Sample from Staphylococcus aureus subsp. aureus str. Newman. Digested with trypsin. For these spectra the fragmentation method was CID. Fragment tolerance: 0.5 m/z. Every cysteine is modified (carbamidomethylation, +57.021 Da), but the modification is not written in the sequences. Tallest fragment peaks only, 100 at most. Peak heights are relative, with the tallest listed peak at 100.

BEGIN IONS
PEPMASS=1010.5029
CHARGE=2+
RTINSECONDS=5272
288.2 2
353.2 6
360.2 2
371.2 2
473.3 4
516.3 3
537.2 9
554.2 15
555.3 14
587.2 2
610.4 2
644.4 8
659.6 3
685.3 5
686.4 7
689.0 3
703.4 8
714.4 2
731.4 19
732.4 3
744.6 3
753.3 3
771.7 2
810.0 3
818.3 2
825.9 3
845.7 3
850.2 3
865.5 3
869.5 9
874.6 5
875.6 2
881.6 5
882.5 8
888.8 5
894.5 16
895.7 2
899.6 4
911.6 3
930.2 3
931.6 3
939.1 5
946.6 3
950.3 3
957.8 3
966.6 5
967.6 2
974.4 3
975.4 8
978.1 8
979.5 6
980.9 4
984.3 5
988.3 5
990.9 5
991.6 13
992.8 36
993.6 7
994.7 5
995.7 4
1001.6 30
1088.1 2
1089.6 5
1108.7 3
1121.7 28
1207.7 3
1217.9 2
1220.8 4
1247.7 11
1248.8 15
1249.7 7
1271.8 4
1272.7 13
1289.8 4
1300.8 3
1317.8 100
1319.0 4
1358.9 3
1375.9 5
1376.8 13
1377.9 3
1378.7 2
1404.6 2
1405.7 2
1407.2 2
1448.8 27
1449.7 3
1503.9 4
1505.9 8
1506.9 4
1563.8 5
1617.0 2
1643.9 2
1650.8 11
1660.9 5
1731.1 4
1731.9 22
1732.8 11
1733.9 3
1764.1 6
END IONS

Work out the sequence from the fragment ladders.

With a charge of 2+, the precursor at m/z 1010.5029 amounts to 2018.991 Da as a neutral molecule.

For the y series, read from the C-terminus and start from water plus a proton (19.018):
y? 360.2: +341.2 = residues left unassigned
y? 473.3: +113.1 = L/I
y? 587.2: +113.9 = N
y? 644.4: +57.2 = G
y? 731.4: +87.0 = S
y? 894.5: +163.1 = Y
y? 1121.7: +227.2 = a gap that may be A + R, or K/Q + V, or L/I + N (this step gives no order)
y? 1220.8: +99.1 = V
y? 1317.8: +97.0 = P
y? 1448.8: +131.0 = M
y? 1563.8: +115.0 = D
y? 1650.8: +87.0 = S
y? 1764.1: +113.3 = L/I
MH+ exceeds the last y ion by 255.9, corresponding to tentatively K/Q + K/Q

Series: b; read from: N-terminus; start: a proton (1.007):
b? 703.4: +702.4 = residues left unassigned
b? 899.6: +196.2 = a gap that may be P + V (this step gives no order)
b? 1376.8: +477.2 = residues left unassigned
b? 1660.9: +284.1 = a gap that may be F + H, or H + M(+15.99), or K/Q + R (this step gives no order)
From the final b ion to the full peptide (MH+, water subtracted): 341.1 = residues left unassigned

From these steps alone: <gap 255.9>LSDMPV<gap 227.2>YSGNL<gap 341.2>. I and L are not distinguished.

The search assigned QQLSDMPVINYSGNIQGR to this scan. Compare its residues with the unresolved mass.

Gap 255.9 -> QQ (256.117)
Gap 227.2 -> IN (227.127)
Gap 341.2 -> QGR (341.181)
Peptide mass: 2018.984 Da (calculated).

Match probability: 99%
Matched peaks: 353.2 (b3-17) | 360.2 (y3) | 473.3 (y4) | 554.2 (b5-18) | 587.2 (y5) | 644.4 (y6) | 685.3 (b6-18) | 686.4 (b6-17) | 703.4 (b6) | 714.4 (y7-17) | 731.4 (y7) | 732.4 (y7 isotope) | 825.9 (y15(2+)) | 882.5 (b8-17 or y16(2+)) | 894.5 (y8) | 895.7 (y8 isotope) | 899.6 (b8) | 946.6 (y17(2+)) | 991.6 (y9-17) | 1001.6 (p-18(2+)) | 1108.7 (b10-18) | 1121.7 (y10) | 1220.8 (y11) | 1272.7 (b11-17) | 1300.8 (y12-17) | 1317.8 (y12) | 1319.0 (y12 isotope) | 1376.8 (b12) | 1377.9 (b12 isotope) | 1448.8 (y13) | 1449.7 (y13 isotope) | 1563.8 (y14) | 1650.8 (y15) | 1660.9 (b15) | 1764.1 (y16)